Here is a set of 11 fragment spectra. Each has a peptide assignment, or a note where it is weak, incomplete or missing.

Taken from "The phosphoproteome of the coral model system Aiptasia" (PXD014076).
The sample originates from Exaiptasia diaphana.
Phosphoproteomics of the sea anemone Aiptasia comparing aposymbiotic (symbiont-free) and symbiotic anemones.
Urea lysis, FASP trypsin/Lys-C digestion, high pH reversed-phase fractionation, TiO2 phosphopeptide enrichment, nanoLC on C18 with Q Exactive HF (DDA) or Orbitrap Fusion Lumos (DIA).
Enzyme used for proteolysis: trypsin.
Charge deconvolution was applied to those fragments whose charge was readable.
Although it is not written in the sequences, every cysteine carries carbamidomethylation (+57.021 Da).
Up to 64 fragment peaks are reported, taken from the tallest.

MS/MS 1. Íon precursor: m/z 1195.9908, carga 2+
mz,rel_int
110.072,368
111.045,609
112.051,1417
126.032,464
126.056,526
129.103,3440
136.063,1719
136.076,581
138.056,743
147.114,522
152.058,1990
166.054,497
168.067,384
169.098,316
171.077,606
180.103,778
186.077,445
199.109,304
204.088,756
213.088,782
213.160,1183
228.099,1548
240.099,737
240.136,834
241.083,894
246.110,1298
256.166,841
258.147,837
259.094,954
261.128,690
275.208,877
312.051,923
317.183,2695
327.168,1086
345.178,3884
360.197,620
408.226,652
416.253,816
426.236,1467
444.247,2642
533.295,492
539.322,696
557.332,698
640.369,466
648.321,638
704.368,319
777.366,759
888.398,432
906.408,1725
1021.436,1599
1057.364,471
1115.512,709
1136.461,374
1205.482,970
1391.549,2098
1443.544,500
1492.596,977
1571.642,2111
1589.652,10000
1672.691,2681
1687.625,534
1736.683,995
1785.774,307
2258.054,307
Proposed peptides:
1) STGVVIM(ox)PTGES(ph)DDEEDEEKK - 0.98
Chemical formula: C93H152N23O46PS
Error: -2.1 ppm
Bond coverage: 13 of 20
Source protein: PRKC apoptosis WT1 regulator protein (A0A913XDH6)
Annotated peaks:
| m/z | ion |
|---|---|
| 129.103 | y1-H2O |
| 147.114 | y1 |
| 171.077 | b2-H2O |
| 199.109 | int PT |
| 213.160 | int VI |
| 228.099 | b3-H2O |
| 240.136 | int EK-H2O |
| 241.083 | int EE-H2O |
| 246.110 | b3 |
| 256.166 | int GVV |
| 258.147 | int EK |
| 259.094 | int EE |
| 261.128 | int IM(ox) |
| 275.208 | y2 |
| 317.183 | a4 |
| 327.168 | b4-H2O |
| 345.178 | b4 |
| 360.197 | int VIM(ox) |
| 416.253 | a5 |
| 426.236 | b5-H2O |
| 444.247 | b5 |
| 533.295 | y4 |
| 539.322 | b6-H2O |
| 557.332 | b6 |
| 640.369 | b7-CH4SO |
| 648.321 | y5 |
| 704.368 | b7 |
| 777.366 | y6 |
| 888.398 | y7-H2O |
| 906.408 | y7 |
| 1021.436 | y8 |
| 1136.461 | y9 |
| 1205.482 | y10-H3PO4 |
| 1391.549 | y12-H3PO4 |
| 1492.596 | y13-H3PO4 |
| 1589.652 | y14-H3PO4 |
| 1687.625 | y14 |
| 1736.683 | y15-H3PO4 |

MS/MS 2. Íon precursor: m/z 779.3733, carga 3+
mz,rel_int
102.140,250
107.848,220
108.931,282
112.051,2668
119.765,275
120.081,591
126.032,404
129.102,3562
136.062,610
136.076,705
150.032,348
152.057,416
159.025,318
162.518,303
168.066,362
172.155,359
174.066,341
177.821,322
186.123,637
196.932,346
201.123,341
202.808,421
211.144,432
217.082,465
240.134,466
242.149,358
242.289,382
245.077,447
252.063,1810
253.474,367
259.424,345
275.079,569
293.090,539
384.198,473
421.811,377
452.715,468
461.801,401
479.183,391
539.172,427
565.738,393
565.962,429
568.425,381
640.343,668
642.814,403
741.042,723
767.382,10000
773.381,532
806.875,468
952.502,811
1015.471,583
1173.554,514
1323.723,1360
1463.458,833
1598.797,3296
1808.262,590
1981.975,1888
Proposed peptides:
1) KQGGTVS(ph)PSGYELGKPFFSGGR - 0.50
2) KQGGT(ph)VSPSGYELGKPFFSGGR - 0.10
The site of the modification is ambiguous.
Annotated peaks under the best match:
| m/z | ion |
|---|---|
| 120.081 | b2-H2O(2+) |
| 136.076 | immonium Y |
| 186.123 | int GK |
| 201.123 | int TV |
| 240.134 | b2-NH3 |
| 384.198 | y7(2+) |
| 640.343 | b7-H3PO4 |
| 767.382 | y7 |
| 773.381 | parent-H2O(3+) |
| 952.502 | y9 |
| 1015.471 | b19-H2O(2+) |
| 1173.554 | b12-H3PO4 |
| 1598.797 | y15 |
| 1981.975 | y20-H3PO4 |

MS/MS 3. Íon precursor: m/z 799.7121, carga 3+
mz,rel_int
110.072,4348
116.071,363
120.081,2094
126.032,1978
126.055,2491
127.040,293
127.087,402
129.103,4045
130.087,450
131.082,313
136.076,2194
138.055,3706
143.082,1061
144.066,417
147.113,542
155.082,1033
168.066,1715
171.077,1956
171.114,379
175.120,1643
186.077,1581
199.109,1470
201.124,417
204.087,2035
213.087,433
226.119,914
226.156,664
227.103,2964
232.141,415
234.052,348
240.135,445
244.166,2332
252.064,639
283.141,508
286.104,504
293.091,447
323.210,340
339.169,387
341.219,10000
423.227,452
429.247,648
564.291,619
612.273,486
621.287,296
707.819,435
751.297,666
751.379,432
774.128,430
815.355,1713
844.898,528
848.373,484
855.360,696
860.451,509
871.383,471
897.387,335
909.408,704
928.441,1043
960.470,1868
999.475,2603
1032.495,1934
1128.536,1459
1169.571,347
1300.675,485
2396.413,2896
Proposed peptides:
1) KSNVDSDS(ph)LAPEITFEKDPPK - 0.55
2) KSNVDS(ph)DSLAPEITFEKDPPK - 0.35
The site of the modification is ambiguous.
Source protein: Son of sevenless homolog 1 (A0A913X7I1)
Annotated peaks under the best match:
| m/z | ion |
|---|---|
| 120.081 | immonium F |
| 129.103 | y1-H2O |
| 130.087 | y1-NH3 |
| 147.113 | y1 |
| 171.114 | y3(2+) |
| 199.109 | b2-NH3 |
| 226.156 | y2-H2O |
| 244.166 | y2 |
| 323.210 | y3-H2O |
| 341.219 | y3 |
| 429.247 | b4 |
| 815.355 | b8-H3PO4 |
| 860.451 | y7 |
| 928.441 | b9-H3PO4 |
| 999.475 | b10-H3PO4 |
| 1300.675 | y11 |

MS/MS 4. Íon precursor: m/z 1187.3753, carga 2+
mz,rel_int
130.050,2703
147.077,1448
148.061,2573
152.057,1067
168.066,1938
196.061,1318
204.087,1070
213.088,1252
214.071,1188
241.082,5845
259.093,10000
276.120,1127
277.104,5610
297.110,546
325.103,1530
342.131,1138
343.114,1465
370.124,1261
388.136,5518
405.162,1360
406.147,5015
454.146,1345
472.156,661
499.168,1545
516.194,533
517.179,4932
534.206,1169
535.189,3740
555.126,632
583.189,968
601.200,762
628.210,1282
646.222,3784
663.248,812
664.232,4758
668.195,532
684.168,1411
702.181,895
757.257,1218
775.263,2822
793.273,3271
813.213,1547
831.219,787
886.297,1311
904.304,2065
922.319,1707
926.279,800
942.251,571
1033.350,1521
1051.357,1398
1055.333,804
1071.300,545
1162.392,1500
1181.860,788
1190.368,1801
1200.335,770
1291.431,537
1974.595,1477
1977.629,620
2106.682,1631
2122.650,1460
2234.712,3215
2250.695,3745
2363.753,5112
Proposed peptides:
1) EEEDT(ph)S(ph)EHNEDHPMEDDR - 0.60
Annotated peaks:
| m/z | ion |
|---|---|
| 241.082 | b2-H2O |
| 259.093 | b2 |
| 370.124 | b3-H2O |
| 388.136 | b3 |
| 517.179 | y4-NH3 |
| 534.206 | y4 |
| 684.168 | b5 |

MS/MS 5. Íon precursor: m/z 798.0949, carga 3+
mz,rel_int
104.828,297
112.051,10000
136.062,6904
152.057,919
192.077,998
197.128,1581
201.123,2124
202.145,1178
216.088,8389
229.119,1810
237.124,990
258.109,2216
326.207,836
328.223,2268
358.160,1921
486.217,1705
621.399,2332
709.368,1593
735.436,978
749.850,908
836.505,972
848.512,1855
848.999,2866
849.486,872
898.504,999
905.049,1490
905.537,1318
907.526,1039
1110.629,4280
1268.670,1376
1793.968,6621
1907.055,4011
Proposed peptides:
1) DLEQISVNRPPS(ph)GGKLPPVPVI - 0.45
2) DLEQIS(ph)VNRPPSGGKLPPVPVI - 0.45
The site of the modification is ambiguous.
Source protein: Cilia- and flagella-associated protein 57 (A0A913WSK6)
Annotated peaks under the best match:
| m/z | ion |
|---|---|
| 201.123 | a2 |
| 229.119 | b2 |
| 328.223 | y3 |
| 358.160 | b3 |
| 486.217 | b4 |
| 621.399 | y6 |
| 848.512 | y17-H3PO4(2+) |
| 905.049 | y18-H3PO4(2+) |
| 1793.968 | y17 |
| 1907.055 | y18 |

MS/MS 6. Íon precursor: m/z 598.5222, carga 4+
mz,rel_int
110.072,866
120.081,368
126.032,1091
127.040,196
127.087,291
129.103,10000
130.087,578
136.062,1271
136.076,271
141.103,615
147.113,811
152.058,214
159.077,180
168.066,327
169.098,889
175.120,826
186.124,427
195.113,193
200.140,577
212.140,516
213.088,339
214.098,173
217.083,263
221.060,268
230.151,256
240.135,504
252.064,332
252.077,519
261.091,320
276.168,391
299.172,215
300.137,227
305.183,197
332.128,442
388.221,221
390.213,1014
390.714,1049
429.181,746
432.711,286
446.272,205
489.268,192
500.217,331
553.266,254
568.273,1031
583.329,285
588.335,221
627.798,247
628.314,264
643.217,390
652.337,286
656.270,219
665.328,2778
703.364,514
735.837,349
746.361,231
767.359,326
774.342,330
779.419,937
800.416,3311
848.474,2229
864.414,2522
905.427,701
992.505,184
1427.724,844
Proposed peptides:
1) KTS(ph)MDEKPAMEAKPDVTM(ox)GTK - 0.75
2) KT(ph)SMDEKPAMEAKPDVTM(ox)GTK - 0.15
The site of the modification is ambiguous.
Source protein: Protein phosphatase 1 regulatory subunit 16A-like (A0A913WRA7)
Annotated peaks under the best match:
| m/z | ion |
|---|---|
| 129.103 | y1-H2O |
| 130.087 | y1-NH3 |
| 147.113 | y1 |
| 212.140 | b2-H2O |
| 230.151 | b2 |
| 299.172 | b3-H3PO4 |
| 305.183 | y3 |
| 388.221 | y4-CH4SO |
| 432.711 | y8(2+) |
| 489.268 | y5-CH4SO |
| 553.266 | y5 |
| 588.335 | y6-CH4SO |
| 643.217 | b5 |
| 652.337 | y6 |
| 703.364 | y7-CH4SO |
| 746.361 | y14(2+) |
| 767.359 | y7 |
| 800.416 | y8-CH4SO |
| 864.414 | y8 |
| 992.505 | y9 |
| 1427.724 | y14-CH4SO |

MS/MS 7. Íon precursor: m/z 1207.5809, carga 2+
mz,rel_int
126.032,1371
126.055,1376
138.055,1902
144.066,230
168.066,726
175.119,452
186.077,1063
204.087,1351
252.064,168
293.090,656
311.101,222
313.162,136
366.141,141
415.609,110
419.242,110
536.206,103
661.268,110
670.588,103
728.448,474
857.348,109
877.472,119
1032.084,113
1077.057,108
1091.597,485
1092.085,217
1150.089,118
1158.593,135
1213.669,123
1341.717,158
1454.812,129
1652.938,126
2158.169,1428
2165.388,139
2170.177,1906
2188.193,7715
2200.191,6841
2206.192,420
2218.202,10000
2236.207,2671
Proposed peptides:
1) S(ph)SRPSS(ph)VVIQEQEVPLVIMR - 0.35
2) S(ph)SRPS(ph)SVVIQEQEVPLVIMR - 0.30
3) SS(ph)RPSS(ph)VVIQEQEVPLVIMR - 0.10
4) SS(ph)RPS(ph)SVVIQEQEVPLVIMR - 0.05
The site of the modification is ambiguous.
Annotated peaks under the best match:
| m/z | ion |
|---|---|
| 175.119 | y1 |
| 313.162 | b3-H3PO4 |
| 419.242 | y3 |
| 728.448 | y6 |
| 1158.593 | parent-H3PO4(2+) |
| 1213.669 | y10 |
| 1341.717 | y11 |
| 1454.812 | y12 |
| 1652.938 | y14 |

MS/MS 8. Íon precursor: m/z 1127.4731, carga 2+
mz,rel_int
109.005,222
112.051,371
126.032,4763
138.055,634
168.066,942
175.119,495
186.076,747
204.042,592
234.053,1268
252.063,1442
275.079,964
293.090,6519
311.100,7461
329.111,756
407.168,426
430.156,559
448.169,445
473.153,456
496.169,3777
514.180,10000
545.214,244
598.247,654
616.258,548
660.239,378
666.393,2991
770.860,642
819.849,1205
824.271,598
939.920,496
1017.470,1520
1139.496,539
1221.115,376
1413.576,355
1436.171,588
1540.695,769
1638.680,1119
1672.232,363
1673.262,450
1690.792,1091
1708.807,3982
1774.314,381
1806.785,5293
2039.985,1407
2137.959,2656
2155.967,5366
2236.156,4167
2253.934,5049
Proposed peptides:
1) SDSSAPAPQTGS(ph)APSS(ph)PPPTVR - 0.50
2) SDSSAPAPQT(ph)GSAPSS(ph)PPPTVR - 0.25
3) SDSSAPAPQTGS(ph)APS(ph)SPPPTVR - 0.10
4) SDSSAPAPQT(ph)GSAPS(ph)SPPPTVR - 0.05
The site of the modification is ambiguous.
Source protein: PX domain-containing protein (A0A913XZK5)
Annotated peaks under the best match:
| m/z | ion |
|---|---|
| 175.119 | y1 |
| 430.156 | b5-H2O |
| 448.169 | b5 |
| 545.214 | b6 |
| 598.247 | b7-H2O |
| 616.258 | b7 |
| 666.393 | y6 |
| 770.860 | y15-H3PO4(2+) |
| 819.849 | y15(2+) |
| 1017.470 | y9 |
| 1139.496 | b13-H3PO4 |
| 1413.576 | y13 |
| 1540.695 | y15-H3PO4 |
| 1638.680 | y15 |
| 1708.807 | y17-H3PO4 |
| 1806.785 | y17 |
| 2253.934 | parent |

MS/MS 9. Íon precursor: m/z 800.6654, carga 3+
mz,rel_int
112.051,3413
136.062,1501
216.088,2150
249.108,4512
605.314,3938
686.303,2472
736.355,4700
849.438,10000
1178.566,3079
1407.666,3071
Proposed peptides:
1) S(ph)SSSSSGM(ox)SVTQDDVLMDLETK - 0.10
2) SSSS(ph)SSGM(ox)SVTQDDVLMDLETK - 0.10
3) SSSSS(ph)SGM(ox)SVTQDDVLMDLETK - 0.10
4) SS(ph)SSSSGM(ox)SVTQDDVLMDLETK - 0.10
The site of the modification is ambiguous.
Annotated peaks under the best match:
| m/z | ion |
|---|---|
| 605.314 | y5 |
| 736.355 | y6 |
| 849.438 | y7 |
| 1178.566 | y10 |
| 1407.666 | y12 |

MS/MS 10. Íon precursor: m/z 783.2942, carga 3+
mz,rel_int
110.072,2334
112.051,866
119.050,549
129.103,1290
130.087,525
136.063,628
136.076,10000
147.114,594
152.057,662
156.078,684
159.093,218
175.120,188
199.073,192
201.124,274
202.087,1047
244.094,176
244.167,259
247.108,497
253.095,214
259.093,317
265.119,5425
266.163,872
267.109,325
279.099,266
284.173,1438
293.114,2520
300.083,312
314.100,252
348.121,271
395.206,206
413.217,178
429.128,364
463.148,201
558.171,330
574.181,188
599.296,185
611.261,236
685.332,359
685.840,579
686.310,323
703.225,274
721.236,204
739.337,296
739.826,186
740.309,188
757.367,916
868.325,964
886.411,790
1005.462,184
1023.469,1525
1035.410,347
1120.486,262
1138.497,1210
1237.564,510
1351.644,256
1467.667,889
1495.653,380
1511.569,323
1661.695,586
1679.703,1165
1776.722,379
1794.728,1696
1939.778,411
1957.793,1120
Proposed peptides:
1) YEYDS(ph)DEEVDHEGTWEHK - 0.90
2) YEY(ph)DSDEEVDHEGTWEHK - 0.10
The site of the modification is ambiguous.
Chemical formula: C98H131N24O42P
Error: +0.7 ppm
Bond coverage: 11 of 17
Annotated peaks under the best match:
| m/z | ion |
|---|---|
| 110.072 | immonium H |
| 129.103 | y1-H2O |
| 130.087 | y1-NH3 |
| 136.076 | immonium Y |
| 147.114 | y1 |
| 159.093 | immonium W |
| 253.095 | int DH |
| 259.093 | int EE |
| 265.119 | a2 |
| 266.163 | y2-H2O |
| 267.109 | int HE |
| 279.099 | int YD |
| 284.173 | y2 |
| 293.114 | b2 |
| 395.206 | y3-H2O |
| 413.217 | y3 |
| 599.296 | y4 |
| 757.367 | y6 |
| 886.411 | y7 |
| 1005.462 | y8-H2O |
| 1023.469 | y8 |
| 1120.486 | y9-H2O |
| 1138.497 | y9 |
| 1237.564 | y10 |
| 1495.653 | y12 |
| 1679.703 | y14-H3PO4 |
| 1794.728 | y15-H3PO4 |
| 1957.793 | y16-H3PO4 |

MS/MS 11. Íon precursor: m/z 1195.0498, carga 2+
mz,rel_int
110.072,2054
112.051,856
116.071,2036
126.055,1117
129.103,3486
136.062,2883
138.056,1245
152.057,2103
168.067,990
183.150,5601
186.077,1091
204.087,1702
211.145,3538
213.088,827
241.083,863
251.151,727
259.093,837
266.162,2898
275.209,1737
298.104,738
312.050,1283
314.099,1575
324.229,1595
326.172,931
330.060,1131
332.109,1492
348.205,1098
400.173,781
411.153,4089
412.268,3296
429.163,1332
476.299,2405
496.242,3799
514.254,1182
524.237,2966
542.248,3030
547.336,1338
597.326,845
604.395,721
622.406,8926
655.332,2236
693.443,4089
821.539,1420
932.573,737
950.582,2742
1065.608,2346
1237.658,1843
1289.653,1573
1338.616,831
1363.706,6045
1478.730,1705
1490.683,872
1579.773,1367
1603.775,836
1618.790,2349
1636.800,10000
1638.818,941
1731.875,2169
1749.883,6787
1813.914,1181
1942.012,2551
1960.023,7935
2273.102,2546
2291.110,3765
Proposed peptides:
1) ESDPILGTDGS(ph)GDDEKAPLHKK - 0.98
Chemical formula: C97H158N27O41P
Error: +0.2 ppm
Bond coverage: 12 of 21
Source protein: Sodium/calcium exchanger membrane region domain-containing protein (A0A913XSM6)
Annotated peaks:
| m/z | ion |
|---|---|
| 110.072 | immonium H |
| 129.103 | y1-H2O |
| 183.150 | int PI-CO |
| 211.145 | int PI |
| 213.088 | int DP |
| 251.151 | int LH |
| 266.162 | int HK |
| 275.209 | y2 |
| 314.099 | b3-H2O |
| 324.229 | int PIL |
| 326.172 | int DPI |
| 332.109 | b3 |
| 348.205 | int PLH |
| 411.153 | b4-H2O |
| 412.268 | y3 |
| 429.163 | b4 |
| 476.299 | int PLHK |
| 514.254 | a5 |
| 524.237 | b5-H2O |
| 542.248 | b5 |
| 597.326 | int PILGTD |
| 622.406 | y5 |
| 655.332 | b6 |
| 693.443 | y6 |
| 821.539 | y7 |
| 932.573 | y8-H2O |
| 950.582 | y8 |
| 1065.608 | y9 |
| 1237.658 | y11 |
| 1363.706 | y13-H3PO4 |
| 1478.730 | y14-H3PO4 |
| 1579.773 | y15-H3PO4 |
| 1636.800 | y16-H3PO4 |
| 1749.883 | y17-H3PO4 |
| 1960.023 | y19-H3PO4 |